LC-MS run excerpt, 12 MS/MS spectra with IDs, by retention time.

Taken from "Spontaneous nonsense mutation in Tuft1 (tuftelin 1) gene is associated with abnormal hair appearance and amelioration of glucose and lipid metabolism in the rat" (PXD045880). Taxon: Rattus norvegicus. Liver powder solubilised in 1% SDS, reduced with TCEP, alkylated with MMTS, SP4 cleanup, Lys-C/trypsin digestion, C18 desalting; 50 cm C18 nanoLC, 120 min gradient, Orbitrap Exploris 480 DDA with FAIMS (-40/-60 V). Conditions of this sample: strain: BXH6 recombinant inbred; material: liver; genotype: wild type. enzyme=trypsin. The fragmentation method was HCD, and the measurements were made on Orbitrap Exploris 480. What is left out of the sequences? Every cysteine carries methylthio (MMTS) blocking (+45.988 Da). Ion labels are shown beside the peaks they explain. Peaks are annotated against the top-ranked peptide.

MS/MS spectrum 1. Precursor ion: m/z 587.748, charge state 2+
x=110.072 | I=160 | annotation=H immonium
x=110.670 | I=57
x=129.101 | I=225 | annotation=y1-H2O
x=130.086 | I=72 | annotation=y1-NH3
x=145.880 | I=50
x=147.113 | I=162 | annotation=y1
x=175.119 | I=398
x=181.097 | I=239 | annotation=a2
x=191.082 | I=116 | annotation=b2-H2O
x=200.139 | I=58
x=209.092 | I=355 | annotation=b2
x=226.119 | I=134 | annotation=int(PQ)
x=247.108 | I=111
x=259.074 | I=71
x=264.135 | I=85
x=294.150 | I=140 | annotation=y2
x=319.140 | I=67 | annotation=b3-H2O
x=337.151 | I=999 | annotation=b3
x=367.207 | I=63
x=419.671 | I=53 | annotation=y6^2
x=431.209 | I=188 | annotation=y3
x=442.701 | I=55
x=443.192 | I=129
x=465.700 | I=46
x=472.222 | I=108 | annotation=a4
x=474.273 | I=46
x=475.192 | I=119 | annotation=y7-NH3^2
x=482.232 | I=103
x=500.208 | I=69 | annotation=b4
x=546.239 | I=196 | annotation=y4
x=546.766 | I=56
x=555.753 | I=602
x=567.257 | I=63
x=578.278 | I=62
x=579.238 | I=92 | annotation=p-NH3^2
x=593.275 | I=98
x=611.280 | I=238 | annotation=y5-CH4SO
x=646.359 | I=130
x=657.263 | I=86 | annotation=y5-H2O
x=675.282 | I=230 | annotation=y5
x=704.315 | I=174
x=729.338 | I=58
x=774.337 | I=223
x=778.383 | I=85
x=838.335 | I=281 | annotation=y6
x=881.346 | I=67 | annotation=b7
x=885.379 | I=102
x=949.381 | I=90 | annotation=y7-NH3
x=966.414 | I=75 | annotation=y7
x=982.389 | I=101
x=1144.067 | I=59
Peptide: [Gln->pyro-Glu]-QPQYEDHM[Oxidation]K
Probability correct: 0.99
Other contenders: none in contention
Calculated monoisotopic mass: 1173.4761 Da | Precursor neutral mass: 1173.481 Da

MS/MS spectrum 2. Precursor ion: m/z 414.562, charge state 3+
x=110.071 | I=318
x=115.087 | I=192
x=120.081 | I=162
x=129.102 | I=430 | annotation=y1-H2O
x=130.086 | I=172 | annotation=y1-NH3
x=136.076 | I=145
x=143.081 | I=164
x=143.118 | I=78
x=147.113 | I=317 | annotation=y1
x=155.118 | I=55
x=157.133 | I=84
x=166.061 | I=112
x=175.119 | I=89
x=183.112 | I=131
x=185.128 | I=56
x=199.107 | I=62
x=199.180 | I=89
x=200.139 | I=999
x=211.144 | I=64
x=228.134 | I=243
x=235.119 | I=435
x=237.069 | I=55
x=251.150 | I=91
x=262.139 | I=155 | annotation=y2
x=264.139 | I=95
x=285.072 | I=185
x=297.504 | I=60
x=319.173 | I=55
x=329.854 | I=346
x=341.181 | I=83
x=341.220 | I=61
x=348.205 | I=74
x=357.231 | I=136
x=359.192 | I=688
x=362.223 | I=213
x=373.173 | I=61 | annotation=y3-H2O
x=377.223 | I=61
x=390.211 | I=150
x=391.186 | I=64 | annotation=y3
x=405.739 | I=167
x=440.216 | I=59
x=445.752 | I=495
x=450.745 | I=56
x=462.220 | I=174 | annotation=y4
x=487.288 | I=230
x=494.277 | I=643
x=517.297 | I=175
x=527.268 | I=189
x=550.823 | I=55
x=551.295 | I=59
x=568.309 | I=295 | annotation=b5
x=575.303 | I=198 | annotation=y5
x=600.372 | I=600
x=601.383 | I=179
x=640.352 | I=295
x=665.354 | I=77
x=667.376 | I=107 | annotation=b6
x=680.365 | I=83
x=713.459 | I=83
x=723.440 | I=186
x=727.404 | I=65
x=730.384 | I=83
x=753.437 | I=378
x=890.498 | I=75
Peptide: KPINDVLAEDK
Probability correct: 0.90
Other contenders: none in contention
Calculated monoisotopic mass: 1240.6663 Da | Organism: Rattus norvegicus | Precursor neutral mass: 1240.664 Da

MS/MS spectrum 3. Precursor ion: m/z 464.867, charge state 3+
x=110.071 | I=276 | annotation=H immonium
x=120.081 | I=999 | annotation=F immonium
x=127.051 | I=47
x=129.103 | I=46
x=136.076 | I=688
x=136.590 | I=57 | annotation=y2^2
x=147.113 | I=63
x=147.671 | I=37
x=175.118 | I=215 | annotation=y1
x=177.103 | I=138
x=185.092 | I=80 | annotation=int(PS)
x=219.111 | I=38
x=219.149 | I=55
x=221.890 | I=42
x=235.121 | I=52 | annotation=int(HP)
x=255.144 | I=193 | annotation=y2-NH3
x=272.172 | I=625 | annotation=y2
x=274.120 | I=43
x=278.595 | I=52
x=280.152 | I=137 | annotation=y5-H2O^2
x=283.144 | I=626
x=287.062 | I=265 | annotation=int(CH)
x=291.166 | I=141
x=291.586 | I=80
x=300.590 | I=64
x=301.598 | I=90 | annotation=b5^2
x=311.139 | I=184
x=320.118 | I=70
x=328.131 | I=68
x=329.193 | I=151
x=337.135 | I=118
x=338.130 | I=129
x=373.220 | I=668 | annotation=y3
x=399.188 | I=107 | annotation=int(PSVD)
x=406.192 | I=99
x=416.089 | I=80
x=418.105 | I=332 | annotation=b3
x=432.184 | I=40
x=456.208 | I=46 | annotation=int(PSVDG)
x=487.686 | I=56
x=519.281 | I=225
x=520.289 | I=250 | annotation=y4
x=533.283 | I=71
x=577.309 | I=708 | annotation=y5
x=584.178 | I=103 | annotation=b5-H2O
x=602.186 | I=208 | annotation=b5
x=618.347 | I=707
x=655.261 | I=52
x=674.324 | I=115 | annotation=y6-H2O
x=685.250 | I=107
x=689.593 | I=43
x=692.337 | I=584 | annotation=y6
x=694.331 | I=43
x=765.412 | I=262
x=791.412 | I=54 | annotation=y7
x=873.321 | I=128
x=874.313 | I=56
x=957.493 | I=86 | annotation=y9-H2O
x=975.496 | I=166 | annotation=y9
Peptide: MCHPSVDGFTPR
Probability correct: 0.99
Other contenders: none in contention
Calculated monoisotopic mass: 1391.5784 Da | Organism: Rattus norvegicus | Precursor neutral mass: 1391.579 Da

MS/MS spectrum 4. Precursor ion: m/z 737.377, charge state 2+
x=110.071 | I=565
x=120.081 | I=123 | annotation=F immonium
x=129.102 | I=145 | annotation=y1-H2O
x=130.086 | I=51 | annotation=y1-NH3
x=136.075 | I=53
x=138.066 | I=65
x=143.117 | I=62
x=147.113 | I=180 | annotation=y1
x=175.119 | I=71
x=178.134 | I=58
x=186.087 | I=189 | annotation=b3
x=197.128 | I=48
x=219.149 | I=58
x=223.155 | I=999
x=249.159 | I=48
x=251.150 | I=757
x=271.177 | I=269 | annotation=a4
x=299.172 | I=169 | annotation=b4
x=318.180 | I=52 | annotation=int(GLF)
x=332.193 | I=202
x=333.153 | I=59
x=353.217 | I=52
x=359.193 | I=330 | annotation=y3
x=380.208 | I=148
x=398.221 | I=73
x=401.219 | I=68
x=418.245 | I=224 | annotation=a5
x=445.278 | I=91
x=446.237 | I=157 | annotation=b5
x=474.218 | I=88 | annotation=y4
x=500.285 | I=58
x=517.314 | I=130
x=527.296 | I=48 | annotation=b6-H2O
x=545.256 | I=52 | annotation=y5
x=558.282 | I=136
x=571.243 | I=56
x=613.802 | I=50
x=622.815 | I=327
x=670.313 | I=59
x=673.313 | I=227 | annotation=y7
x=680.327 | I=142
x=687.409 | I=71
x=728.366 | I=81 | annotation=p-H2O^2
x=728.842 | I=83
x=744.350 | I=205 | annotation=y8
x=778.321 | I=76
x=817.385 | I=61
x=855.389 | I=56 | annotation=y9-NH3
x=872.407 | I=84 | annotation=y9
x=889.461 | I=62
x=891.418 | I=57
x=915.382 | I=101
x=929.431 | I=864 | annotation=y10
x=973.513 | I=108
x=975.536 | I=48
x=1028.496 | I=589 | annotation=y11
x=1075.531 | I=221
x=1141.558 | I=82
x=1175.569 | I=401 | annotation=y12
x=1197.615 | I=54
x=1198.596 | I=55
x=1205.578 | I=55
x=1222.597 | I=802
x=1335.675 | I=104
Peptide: GAGLFVGQAGAADPDK
Probability correct: 0.99
Other contenders: none in contention
Calculated monoisotopic mass: 1472.7260 Da | Organism: Rattus norvegicus | Precursor neutral mass: 1472.739 Da

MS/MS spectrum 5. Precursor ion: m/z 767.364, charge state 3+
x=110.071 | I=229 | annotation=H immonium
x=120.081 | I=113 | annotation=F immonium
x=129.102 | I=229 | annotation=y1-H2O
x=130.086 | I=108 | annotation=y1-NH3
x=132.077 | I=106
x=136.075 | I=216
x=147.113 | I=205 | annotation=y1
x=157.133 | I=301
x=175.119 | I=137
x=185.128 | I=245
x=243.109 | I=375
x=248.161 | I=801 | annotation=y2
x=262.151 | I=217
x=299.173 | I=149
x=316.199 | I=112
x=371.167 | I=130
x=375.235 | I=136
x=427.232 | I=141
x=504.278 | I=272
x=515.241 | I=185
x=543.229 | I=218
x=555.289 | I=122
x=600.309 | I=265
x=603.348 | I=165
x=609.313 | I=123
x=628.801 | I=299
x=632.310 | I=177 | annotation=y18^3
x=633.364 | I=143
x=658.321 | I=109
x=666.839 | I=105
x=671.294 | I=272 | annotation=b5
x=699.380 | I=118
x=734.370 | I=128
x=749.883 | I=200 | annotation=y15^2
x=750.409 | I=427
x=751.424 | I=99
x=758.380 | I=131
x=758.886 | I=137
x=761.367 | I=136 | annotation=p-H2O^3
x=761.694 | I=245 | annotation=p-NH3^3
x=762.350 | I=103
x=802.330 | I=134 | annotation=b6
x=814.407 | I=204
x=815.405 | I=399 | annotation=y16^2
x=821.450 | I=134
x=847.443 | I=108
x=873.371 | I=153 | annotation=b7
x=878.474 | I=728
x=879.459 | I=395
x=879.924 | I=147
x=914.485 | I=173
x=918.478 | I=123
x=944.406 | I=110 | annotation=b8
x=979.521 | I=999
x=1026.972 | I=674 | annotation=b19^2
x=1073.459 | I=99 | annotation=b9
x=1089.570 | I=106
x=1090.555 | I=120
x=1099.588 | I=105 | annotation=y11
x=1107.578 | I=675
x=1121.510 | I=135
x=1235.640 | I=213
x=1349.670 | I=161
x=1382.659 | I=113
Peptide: [Gln->pyro-Glu]-QFFHQMAAEQGQAGRPAVDTK
Probability correct: 0.90
Other contenders: none in contention
Calculated monoisotopic mass: 2299.0804 Da | Organism: Rattus norvegicus | Precursor neutral mass: 2299.070 Da

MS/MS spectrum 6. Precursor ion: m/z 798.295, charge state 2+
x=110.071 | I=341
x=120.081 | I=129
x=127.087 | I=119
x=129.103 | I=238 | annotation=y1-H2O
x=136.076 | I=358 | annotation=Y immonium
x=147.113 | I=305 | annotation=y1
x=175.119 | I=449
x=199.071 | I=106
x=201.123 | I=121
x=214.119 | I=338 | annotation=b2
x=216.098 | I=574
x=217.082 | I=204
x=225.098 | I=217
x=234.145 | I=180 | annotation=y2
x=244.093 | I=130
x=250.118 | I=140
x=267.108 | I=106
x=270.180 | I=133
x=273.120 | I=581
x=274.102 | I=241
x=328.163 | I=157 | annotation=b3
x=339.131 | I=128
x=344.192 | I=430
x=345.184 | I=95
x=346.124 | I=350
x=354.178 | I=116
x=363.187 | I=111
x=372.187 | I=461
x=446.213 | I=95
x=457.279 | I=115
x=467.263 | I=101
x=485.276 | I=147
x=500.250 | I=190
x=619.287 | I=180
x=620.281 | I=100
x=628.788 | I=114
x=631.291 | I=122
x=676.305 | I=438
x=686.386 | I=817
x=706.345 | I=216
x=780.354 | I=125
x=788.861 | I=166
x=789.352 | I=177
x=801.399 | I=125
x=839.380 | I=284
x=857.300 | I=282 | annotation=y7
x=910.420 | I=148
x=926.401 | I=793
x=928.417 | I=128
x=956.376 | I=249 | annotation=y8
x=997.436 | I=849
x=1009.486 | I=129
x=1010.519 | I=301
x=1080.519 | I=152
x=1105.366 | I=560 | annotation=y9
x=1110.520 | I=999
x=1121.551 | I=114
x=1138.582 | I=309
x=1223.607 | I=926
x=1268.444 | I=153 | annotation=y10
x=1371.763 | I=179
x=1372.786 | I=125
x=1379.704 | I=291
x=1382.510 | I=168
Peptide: VNNYCVDCEETSK
Probability correct: 0.90
Other contenders: none in contention
Calculated monoisotopic mass: 1594.5772 Da | Precursor neutral mass: 1594.575 Da

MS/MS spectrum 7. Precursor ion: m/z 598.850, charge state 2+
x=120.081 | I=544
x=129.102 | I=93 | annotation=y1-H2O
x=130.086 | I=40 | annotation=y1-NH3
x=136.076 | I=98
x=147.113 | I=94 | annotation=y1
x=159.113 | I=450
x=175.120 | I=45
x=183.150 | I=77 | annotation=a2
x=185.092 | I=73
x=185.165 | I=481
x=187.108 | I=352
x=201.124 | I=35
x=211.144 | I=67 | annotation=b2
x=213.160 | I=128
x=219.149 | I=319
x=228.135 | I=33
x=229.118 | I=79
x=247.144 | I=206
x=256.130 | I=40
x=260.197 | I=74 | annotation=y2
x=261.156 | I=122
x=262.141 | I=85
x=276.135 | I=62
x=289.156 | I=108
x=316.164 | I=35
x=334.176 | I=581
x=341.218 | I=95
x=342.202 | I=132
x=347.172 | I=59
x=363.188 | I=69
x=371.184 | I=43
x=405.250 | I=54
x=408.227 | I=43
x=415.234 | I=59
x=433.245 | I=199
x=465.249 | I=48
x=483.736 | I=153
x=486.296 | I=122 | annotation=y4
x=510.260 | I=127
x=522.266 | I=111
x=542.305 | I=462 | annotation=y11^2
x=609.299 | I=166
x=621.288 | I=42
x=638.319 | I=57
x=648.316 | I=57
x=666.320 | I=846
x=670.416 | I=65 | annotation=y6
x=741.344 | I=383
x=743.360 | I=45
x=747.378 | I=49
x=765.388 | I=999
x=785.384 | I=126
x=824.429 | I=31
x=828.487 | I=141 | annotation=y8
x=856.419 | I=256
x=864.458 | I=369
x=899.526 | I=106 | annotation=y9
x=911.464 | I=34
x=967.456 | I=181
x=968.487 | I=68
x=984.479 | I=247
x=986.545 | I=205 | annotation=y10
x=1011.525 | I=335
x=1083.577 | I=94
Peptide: IPSASAALPELK
Probability correct: 0.90
Other contenders: none in contention
Calculated monoisotopic mass: 1195.6812 Da | Organism: Rattus norvegicus | Precursor neutral mass: 1195.685 Da
Probably co-isolated: LVQAFQFTDK [z=2] - 213.160 -> b2 | 262.141 -> y2 | 341.218 -> b3 | 363.188 -> y3 | 510.260 -> y4 | 638.319 -> y5 | 785.384 -> y6 | 856.419 -> y7 | 984.479 -> y8

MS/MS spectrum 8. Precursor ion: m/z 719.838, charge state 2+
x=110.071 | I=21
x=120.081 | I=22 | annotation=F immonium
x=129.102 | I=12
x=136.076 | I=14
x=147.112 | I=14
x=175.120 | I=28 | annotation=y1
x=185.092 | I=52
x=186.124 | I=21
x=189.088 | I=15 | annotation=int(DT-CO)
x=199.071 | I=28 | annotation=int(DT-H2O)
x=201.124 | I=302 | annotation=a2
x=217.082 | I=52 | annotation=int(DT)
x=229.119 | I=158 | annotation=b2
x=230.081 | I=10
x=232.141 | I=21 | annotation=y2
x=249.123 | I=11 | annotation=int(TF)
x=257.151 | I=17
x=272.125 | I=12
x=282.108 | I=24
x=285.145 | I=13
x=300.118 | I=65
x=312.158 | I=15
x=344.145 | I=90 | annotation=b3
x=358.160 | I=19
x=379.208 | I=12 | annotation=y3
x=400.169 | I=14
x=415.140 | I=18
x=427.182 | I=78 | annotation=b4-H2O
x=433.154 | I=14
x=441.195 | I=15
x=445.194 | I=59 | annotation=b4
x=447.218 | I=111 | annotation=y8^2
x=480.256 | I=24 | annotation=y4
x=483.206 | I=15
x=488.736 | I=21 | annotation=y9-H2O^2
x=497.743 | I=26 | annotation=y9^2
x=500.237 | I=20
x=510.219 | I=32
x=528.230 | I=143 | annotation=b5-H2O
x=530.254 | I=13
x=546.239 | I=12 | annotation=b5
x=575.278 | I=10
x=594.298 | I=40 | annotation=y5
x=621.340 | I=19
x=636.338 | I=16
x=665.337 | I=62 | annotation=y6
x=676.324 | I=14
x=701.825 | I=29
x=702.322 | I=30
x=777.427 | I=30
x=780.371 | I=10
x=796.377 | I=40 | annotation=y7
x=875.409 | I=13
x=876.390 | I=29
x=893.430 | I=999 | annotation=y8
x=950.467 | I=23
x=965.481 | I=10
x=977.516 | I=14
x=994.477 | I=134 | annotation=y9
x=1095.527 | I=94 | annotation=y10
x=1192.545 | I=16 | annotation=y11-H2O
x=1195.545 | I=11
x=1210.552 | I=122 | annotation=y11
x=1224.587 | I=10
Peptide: DIDTTPMANTFGR
Probability correct: 0.99
Other contenders: none in contention
Calculated monoisotopic mass: 1437.6558 Da | Precursor neutral mass: 1437.661 Da

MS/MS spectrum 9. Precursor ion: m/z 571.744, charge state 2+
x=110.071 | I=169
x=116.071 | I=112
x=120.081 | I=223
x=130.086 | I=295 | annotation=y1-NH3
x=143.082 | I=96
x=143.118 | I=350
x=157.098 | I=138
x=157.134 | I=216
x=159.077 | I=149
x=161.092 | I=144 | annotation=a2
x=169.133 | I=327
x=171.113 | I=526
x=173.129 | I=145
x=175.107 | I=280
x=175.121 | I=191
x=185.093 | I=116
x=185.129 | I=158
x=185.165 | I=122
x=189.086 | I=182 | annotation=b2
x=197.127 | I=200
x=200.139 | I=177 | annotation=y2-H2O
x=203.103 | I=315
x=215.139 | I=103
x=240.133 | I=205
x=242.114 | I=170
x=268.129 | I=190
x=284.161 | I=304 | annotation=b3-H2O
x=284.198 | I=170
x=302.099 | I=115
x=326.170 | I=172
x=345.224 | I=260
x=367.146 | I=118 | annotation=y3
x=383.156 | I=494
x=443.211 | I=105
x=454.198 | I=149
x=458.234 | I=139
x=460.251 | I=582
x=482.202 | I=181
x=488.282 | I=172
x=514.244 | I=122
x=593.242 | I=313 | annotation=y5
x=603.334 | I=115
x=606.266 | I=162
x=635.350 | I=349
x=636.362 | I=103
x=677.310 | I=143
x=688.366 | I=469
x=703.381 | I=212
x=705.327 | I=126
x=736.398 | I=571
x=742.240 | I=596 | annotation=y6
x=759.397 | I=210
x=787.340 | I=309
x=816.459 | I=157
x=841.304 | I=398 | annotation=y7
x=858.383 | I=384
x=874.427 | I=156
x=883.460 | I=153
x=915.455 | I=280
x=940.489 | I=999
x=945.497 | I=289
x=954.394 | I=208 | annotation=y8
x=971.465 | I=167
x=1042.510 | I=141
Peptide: STLVCPECAK
Probability correct: 0.99
Other contenders: none in contention
Calculated monoisotopic mass: 1141.4640 Da | Precursor neutral mass: 1141.473 Da

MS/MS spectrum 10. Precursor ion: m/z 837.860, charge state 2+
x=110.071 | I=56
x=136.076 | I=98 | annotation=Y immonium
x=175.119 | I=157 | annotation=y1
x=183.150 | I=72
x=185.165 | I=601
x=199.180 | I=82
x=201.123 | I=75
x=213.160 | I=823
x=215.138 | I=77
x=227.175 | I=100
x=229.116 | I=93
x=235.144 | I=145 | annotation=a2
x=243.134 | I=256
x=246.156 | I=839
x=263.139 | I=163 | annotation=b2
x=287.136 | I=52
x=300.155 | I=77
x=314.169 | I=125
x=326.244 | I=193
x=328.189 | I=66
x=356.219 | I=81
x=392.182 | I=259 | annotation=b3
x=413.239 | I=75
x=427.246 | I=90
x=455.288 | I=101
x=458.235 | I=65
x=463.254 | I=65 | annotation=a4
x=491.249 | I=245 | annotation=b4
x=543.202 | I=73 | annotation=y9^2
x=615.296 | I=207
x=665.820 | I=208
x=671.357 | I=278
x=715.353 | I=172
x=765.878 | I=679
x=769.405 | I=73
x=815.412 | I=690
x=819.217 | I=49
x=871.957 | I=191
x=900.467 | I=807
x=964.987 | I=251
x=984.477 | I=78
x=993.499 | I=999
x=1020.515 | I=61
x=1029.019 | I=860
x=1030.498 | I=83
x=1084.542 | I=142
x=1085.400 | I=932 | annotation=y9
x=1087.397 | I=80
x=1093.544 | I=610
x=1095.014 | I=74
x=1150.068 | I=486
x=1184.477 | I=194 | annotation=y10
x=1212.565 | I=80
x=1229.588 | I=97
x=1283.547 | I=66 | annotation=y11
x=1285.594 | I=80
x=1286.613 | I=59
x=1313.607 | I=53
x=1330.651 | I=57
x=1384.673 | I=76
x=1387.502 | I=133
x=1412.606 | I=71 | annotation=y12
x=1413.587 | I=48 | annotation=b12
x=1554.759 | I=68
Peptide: YVEVVPCSTEEMSR
Probability correct: 0.90
Other contenders: none in contention
Calculated monoisotopic mass: 1673.7099 Da | Organism: Rattus norvegicus | Precursor neutral mass: 1673.705 Da

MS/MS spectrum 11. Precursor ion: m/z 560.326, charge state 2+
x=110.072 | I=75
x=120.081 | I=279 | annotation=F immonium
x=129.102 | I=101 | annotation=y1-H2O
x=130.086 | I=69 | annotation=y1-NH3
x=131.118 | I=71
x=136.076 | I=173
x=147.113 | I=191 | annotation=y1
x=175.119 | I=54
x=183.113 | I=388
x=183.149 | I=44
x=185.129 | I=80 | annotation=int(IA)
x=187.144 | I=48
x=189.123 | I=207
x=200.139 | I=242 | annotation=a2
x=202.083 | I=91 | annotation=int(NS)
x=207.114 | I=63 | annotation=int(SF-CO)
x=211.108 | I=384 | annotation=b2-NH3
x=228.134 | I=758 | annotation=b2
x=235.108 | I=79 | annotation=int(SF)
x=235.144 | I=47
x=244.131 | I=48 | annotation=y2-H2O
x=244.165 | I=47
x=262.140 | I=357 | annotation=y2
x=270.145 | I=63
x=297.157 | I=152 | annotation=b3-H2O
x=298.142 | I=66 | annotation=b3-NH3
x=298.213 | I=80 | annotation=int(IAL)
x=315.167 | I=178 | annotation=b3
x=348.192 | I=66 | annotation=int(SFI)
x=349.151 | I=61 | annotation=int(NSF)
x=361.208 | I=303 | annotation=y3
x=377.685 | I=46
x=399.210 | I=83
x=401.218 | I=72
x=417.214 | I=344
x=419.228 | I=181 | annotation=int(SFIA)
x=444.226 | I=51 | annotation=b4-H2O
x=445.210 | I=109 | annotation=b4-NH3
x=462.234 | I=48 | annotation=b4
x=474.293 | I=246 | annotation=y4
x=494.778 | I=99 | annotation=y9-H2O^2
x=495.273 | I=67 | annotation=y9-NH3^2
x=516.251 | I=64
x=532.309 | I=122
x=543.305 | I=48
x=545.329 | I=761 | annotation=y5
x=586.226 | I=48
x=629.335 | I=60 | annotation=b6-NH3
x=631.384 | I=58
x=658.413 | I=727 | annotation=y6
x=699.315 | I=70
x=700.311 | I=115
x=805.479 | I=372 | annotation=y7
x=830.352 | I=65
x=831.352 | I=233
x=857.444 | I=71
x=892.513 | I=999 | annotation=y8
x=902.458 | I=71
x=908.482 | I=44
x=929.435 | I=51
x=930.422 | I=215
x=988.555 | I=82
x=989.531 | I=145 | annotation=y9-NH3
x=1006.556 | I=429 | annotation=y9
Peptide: LNSFIALVDK
Probability correct: 0.99
Other contenders: none in contention
Calculated monoisotopic mass: 1118.6336 Da | Precursor neutral mass: 1118.637 Da

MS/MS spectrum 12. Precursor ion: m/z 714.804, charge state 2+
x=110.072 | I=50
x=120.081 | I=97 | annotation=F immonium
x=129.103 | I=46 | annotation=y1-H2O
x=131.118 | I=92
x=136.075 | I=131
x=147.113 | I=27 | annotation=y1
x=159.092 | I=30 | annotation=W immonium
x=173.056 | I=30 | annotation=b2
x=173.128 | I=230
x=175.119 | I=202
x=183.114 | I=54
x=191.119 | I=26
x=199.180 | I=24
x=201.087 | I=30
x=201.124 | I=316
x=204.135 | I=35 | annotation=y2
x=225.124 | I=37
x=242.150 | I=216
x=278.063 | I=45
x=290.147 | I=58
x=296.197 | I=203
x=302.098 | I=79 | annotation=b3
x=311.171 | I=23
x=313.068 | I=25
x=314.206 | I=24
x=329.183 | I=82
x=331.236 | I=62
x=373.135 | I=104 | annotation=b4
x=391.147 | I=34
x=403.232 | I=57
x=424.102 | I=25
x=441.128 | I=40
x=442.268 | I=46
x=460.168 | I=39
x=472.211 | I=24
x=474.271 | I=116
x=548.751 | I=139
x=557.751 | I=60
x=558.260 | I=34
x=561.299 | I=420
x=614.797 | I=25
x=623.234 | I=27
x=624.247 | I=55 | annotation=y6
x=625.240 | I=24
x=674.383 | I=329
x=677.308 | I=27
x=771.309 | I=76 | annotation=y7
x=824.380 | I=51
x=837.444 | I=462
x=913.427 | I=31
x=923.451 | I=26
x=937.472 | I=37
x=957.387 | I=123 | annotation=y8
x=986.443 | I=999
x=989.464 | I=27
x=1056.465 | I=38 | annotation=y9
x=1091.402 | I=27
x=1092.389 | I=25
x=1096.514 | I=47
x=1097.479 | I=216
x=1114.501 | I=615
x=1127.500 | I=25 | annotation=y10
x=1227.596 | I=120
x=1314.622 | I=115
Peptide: DGEAVWFGCDVGK
Probability correct: 0.90
Other contenders: none in contention
Calculated monoisotopic mass: 1427.5850 Da | Organism: Rattus norvegicus | Precursor neutral mass: 1427.593 Da